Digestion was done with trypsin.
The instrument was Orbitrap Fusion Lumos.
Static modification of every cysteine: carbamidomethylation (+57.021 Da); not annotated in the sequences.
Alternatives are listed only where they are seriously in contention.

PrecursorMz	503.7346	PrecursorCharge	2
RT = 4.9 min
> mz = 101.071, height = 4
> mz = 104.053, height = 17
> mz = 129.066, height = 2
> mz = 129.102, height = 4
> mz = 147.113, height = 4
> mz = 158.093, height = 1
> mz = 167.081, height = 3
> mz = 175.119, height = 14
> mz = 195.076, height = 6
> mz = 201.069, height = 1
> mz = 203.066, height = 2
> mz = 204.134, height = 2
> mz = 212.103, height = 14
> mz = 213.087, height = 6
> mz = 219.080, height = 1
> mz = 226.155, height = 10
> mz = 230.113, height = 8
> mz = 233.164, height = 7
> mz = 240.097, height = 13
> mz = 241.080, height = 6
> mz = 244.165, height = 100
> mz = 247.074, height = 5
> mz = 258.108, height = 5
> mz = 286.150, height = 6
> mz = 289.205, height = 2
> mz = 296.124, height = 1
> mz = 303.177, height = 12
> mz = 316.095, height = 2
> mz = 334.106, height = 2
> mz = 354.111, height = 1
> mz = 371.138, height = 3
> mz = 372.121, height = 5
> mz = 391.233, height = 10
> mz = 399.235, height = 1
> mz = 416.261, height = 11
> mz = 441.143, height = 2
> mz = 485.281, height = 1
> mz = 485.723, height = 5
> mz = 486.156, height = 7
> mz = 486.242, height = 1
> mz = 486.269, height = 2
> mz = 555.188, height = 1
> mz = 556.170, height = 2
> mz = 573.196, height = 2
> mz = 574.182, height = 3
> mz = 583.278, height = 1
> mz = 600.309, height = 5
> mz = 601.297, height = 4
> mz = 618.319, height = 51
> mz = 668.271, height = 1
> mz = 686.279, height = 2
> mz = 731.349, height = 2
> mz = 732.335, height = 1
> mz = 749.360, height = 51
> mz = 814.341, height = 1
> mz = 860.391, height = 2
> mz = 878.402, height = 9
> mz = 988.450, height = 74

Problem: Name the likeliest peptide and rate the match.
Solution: QEMDSLQR
Conf.: 99%
Could also be: none close

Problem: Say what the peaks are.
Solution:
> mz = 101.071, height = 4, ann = a1
> mz = 104.053, height = 17, ann = imm. M
> mz = 129.066, height = 2, ann = unknown
> mz = 129.102, height = 4, ann = unknown
> mz = 147.113, height = 4, ann = unknown
> mz = 158.093, height = 1, ann = y1-NH3
> mz = 167.081, height = 3, ann = unknown
> mz = 175.119, height = 14, ann = y1
> mz = 195.076, height = 6, ann = unknown
> mz = 201.069, height = 1, ann = unknown
> mz = 203.066, height = 2, ann = internal DS
> mz = 204.134, height = 2, ann = unknown
> mz = 212.103, height = 14, ann = unknown
> mz = 213.087, height = 6, ann = unknown
> mz = 219.080, height = 1, ann = internal MD-CO
> mz = 226.155, height = 10, ann = unknown
> mz = 230.113, height = 8, ann = a2
> mz = 233.164, height = 7, ann = unknown
> mz = 240.097, height = 13, ann = b2-H2O
> mz = 241.080, height = 6, ann = b2-NH3
> mz = 244.165, height = 100, ann = unknown
> mz = 247.074, height = 5, ann = internal MD
> mz = 258.108, height = 5, ann = b2
> mz = 286.150, height = 6, ann = y2-NH3
> mz = 289.205, height = 2, ann = unknown
> mz = 296.124, height = 1, ann = unknown
> mz = 303.177, height = 12, ann = y2
> mz = 316.095, height = 2, ann = internal MDS-H2O
> mz = 334.106, height = 2, ann = internal MDS
> mz = 354.111, height = 1, ann = unknown
> mz = 371.138, height = 3, ann = b3-H2O
> mz = 372.121, height = 5, ann = b3-NH3
> mz = 391.233, height = 10, ann = unknown
> mz = 399.235, height = 1, ann = y3-NH3
> mz = 416.261, height = 11, ann = y3
> mz = 441.143, height = 2, ann = unknown
> mz = 485.281, height = 1, ann = y4-H2O
> mz = 485.723, height = 5, ann = unknown
> mz = 486.156, height = 7, ann = unknown
> mz = 486.242, height = 1, ann = unknown
> mz = 486.269, height = 2, ann = y4-NH3
> mz = 555.188, height = 1, ann = unknown
> mz = 556.170, height = 2, ann = unknown
> mz = 573.196, height = 2, ann = b5-H2O
> mz = 574.182, height = 3, ann = b5-NH3
> mz = 583.278, height = 1, ann = unknown
> mz = 600.309, height = 5, ann = y5-H2O
> mz = 601.297, height = 4, ann = y5-NH3
> mz = 618.319, height = 51, ann = y5
> mz = 668.271, height = 1, ann = unknown
> mz = 686.279, height = 2, ann = b6-H2O
> mz = 731.349, height = 2, ann = y6-H2O
> mz = 732.335, height = 1, ann = y6-NH3
> mz = 749.360, height = 51, ann = y6
> mz = 814.341, height = 1, ann = b7-H2O
> mz = 860.391, height = 2, ann = y7-H2O
> mz = 878.402, height = 9, ann = y7
> mz = 988.450, height = 74, ann = unknown

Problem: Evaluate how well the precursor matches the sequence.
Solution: The calculated m/z comes out at 503.7347, for an error of -0.3 ppm.